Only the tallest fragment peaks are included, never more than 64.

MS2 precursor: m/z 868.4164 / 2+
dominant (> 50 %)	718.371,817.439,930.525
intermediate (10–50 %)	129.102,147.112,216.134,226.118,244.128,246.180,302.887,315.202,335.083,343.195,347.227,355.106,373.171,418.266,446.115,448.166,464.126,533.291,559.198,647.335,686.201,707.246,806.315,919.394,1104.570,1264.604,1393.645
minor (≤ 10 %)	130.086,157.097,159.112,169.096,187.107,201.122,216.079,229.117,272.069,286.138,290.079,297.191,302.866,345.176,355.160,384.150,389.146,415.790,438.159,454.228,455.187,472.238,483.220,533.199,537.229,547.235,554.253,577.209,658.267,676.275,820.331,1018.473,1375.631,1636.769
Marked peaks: -
Candidate peptides: unknown

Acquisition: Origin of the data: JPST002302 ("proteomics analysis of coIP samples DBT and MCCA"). This sample is of Mus musculus origin. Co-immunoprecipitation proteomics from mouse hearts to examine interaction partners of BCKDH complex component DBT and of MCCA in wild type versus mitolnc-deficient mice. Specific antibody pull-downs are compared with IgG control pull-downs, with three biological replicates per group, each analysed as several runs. Digestion protease: trypsin. Instrument: Q Exactive (fragmentation by HCD).